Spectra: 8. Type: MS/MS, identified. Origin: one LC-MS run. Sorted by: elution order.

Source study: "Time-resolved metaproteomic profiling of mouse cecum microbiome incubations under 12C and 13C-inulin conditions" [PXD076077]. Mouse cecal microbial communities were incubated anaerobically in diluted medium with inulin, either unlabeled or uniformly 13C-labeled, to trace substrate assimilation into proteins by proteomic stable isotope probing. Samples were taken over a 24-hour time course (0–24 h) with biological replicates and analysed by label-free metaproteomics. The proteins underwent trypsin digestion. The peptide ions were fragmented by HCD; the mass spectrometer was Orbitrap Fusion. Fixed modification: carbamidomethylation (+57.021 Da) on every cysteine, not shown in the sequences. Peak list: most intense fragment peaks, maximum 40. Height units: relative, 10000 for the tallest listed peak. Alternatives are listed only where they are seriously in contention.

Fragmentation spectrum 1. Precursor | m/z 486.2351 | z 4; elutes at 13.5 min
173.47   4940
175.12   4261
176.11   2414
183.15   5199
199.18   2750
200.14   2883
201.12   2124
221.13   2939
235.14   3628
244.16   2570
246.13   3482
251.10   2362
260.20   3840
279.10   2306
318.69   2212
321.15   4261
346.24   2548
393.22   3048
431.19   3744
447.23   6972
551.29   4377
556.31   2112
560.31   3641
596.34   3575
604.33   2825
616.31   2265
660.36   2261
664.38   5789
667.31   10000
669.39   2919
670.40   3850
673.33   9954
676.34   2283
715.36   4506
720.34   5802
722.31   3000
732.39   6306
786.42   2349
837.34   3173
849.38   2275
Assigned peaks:
m/z 346.24: y3 +AKK
m/z 604.33: y5 +EE
m/z 732.39: y6 +Q
m/z 279.10: b2 +YD
m/z 715.36: y6-NH3
m/z 251.10: a2
Peptide candidates:
- YDEEHPTQPIQEEAKK [0.90]
Modifications: none
Elemental formula: C84H128N22O31
Monoisotopic mass: 1940.9116 Da
Intensity explained: 14%
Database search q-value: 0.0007

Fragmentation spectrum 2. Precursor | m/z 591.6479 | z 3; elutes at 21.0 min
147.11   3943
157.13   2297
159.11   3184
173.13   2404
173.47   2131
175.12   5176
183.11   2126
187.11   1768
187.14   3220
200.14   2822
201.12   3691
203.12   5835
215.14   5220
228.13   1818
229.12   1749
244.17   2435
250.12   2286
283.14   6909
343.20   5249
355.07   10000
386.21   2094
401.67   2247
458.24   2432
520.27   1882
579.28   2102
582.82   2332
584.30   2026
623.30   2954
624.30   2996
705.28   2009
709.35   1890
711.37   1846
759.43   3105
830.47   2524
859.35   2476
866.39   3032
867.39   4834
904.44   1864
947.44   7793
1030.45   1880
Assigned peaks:
m/z 175.12: y1 +R
m/z 759.43: y7
m/z 830.47: y8 +A
m/z 711.37: y13(2+)
m/z 520.27: y14(3+) +H
m/z 215.14: b2 +LT
m/z 709.35: b6
m/z 187.14: a2
Peptide candidates:
- LTHEEVPHATAVVVDR [0.90]
Modifications: none
Elemental formula: C77H125N23O25
Monoisotopic mass: 1771.9217 Da
Intensity explained: 19%
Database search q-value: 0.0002

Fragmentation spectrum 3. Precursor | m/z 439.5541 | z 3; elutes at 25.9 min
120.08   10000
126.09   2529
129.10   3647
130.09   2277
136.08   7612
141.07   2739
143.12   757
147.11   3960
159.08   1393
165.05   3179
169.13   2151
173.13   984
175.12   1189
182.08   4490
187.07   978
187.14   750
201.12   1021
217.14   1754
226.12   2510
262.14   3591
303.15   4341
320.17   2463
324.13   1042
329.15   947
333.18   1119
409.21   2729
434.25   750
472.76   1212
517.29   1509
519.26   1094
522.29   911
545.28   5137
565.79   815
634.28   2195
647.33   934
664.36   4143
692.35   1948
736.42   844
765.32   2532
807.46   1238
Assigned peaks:
m/z 147.11: y1 +K
m/z 262.14: y2 +D
m/z 409.21: y3 +F
m/z 522.29: y4 +I
m/z 736.42: y6 +TL
m/z 807.46: y7 +A
m/z 472.76: y8(2+) +H
m/z 565.79: y10(2+) +GE
m/z 187.07: b2 +AD
m/z 129.10: y1-H2O
m/z 130.09: y1-NH3
m/z 519.26: b10-H2O(2+)
m/z 159.08: a2
m/z 324.13: int GEH
m/z 120.08: imm F
Peptide candidates:
- ADGEHATLIFDK [0.99]
Modifications: none
Elemental formula: C58H89N15O20
Monoisotopic mass: 1315.6408 Da
Intensity explained: 37%
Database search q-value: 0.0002

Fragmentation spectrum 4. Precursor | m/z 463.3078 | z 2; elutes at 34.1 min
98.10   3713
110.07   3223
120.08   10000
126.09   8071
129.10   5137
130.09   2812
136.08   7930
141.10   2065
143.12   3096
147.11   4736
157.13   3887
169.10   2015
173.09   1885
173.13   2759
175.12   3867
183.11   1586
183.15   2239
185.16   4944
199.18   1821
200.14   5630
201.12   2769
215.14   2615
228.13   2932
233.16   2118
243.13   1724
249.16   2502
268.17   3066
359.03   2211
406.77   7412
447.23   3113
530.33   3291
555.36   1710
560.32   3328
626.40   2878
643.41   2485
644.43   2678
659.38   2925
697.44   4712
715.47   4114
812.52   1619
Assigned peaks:
m/z 147.11: y1 +K
m/z 644.43: y6
m/z 715.47: y7 +A
m/z 812.52: y8 +P
m/z 406.77: y8(2+)
m/z 129.10: y1-H2O
m/z 130.09: y1-NH3
m/z 215.14: y4-NH3(2+)
m/z 183.15: a2
Peptide candidates:
- LPAVVTVVK [0.98]
Modifications: none
Elemental formula: C44H80N10O11
Monoisotopic mass: 924.6008 Da
Intensity explained: 24%
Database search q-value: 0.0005

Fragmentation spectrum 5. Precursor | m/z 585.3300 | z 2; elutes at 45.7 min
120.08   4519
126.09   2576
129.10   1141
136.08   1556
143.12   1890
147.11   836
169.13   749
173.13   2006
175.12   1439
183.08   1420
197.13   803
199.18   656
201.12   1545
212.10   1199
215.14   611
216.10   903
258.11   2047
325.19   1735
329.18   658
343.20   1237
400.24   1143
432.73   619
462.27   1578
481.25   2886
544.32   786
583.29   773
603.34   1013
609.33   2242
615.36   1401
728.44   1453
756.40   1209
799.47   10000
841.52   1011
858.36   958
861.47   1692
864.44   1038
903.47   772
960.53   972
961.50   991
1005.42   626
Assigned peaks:
m/z 175.12: y1 +R
m/z 603.34: y5
m/z 799.47: y7 +PV
m/z 400.24: y7(2+)
m/z 258.11: b3 +EAG
m/z 343.20: y6-NH3(2+)
m/z 183.08: b2-H2O
Peptide candidates:
- EAGIPVILSDR [0.90]
Modifications: none
Elemental formula: C51H88N14O17
Monoisotopic mass: 1168.6452 Da
Intensity explained: 29%
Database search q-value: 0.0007

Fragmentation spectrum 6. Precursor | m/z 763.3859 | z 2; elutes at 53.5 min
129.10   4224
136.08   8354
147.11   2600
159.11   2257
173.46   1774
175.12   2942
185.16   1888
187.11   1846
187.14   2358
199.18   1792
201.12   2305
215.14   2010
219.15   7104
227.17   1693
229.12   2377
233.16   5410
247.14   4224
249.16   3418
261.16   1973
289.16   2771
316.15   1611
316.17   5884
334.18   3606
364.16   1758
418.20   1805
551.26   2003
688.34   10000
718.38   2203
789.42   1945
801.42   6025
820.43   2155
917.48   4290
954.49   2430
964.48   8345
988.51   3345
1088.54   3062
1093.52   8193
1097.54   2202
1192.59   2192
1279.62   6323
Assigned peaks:
m/z 175.12: y1 +R
m/z 289.16: y3 +GG
m/z 418.20: y4 +E
m/z 688.34: y7 +GNV
m/z 801.42: y8 +L
m/z 964.48: y9 +Y
m/z 1093.52: y10 +E
m/z 1192.59: y11 +V
m/z 1279.62: y12 +S
m/z 247.14: b2 +VF
m/z 334.18: b3 +S
m/z 316.17: b3-H2O
m/z 219.15: a2
m/z 159.11: int SV-CO
m/z 187.11: int SV
m/z 201.12: int VE-CO
m/z 229.12: int VE
m/z 316.15: int SVE
m/z 136.08: imm Y
Peptide candidates:
- VFSVEYLGNVEGGR [0.98]
Modifications: none
Elemental formula: C68H104N18O22
Monoisotopic mass: 1524.7573 Da
Intensity explained: 62%
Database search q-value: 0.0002

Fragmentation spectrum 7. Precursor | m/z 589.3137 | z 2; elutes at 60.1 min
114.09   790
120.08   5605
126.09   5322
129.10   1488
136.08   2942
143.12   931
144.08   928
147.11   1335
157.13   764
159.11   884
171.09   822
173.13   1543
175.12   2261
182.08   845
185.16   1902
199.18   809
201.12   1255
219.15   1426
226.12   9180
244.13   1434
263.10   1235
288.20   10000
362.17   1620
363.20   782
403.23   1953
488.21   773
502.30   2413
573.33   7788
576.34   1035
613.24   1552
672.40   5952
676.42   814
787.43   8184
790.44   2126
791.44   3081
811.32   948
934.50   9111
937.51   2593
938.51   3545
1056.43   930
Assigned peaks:
m/z 175.12: y1 +R
m/z 288.20: y2 +L
m/z 403.23: y3 +D
m/z 502.30: y4 +V
m/z 573.33: y5 +A
m/z 672.40: y6 +V
m/z 787.43: y7 +D
m/z 934.50: y8 +F
m/z 244.13: b3 +GSV
m/z 226.12: b3-H2O
m/z 488.21: b5-H2O
m/z 263.10: int FD
m/z 362.17: int VFD
m/z 120.08: imm F
Peptide candidates:
- GSVFDVAVDLR [0.99]
Modifications: none
Elemental formula: C52H84N14O17
Monoisotopic mass: 1176.6139 Da
Intensity explained: 62%
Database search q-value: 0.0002

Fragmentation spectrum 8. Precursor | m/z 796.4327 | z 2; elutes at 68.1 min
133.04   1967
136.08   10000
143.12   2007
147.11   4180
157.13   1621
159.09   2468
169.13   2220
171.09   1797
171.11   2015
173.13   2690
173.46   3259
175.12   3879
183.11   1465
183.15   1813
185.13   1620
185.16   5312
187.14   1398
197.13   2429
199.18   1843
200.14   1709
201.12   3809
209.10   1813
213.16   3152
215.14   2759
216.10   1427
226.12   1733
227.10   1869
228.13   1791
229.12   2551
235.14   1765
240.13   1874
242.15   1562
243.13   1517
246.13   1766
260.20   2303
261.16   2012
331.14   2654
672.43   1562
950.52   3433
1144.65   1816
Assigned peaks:
m/z 147.11: y1 +K
m/z 260.20: y2 +I
m/z 672.43: y6
m/z 213.16: b2 +VL
m/z 185.16: a2
m/z 136.08: imm Y
Peptide candidates:
- VLDTDVYNGILEIK [0.90]
Modifications: none
Elemental formula: C72H118N16O24
Monoisotopic mass: 1590.8505 Da
Intensity explained: 27%
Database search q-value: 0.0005